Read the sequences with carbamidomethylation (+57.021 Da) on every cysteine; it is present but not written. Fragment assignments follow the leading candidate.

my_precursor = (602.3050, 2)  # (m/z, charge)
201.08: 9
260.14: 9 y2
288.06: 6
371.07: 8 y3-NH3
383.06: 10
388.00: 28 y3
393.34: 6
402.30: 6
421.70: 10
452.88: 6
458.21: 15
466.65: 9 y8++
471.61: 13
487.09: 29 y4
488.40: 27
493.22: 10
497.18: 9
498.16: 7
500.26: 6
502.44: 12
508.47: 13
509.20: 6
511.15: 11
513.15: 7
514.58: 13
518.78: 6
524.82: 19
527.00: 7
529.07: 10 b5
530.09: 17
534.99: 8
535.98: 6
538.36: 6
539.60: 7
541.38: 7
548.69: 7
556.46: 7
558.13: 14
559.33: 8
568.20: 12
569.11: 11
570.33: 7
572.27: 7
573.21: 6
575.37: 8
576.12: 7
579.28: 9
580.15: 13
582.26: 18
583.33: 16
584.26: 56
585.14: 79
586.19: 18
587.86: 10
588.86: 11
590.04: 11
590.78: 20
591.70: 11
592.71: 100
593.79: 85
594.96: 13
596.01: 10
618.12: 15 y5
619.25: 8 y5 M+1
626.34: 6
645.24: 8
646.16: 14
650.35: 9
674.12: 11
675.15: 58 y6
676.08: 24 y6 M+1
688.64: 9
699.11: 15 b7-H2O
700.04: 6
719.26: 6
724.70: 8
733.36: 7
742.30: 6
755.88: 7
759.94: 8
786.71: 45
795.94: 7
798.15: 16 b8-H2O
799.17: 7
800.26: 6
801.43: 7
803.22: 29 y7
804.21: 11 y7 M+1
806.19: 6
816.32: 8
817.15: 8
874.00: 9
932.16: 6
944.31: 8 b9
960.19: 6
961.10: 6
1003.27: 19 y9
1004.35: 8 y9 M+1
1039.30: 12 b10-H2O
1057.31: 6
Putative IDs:
#1 EAAEQGMVQLK 0.99
Modified residues: none
Elemental formula: C50H86N14O18S
Theoretical neutral mass: 1202.5965 Da
Intensity explained: 22%
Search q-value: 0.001
From protein: phosphoserine transaminase (KP509_07G093500, A0A8T2UEQ0)
Location: 391-401
Measured neutral mass: 1202.595 Da

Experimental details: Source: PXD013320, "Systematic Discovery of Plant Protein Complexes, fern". Sample source (organism): Ceratopteris richardii. For digestion, trypsin was used. Instrument | Orbitrap Fusion. Fragment m/z values are accurate only to about 0.5.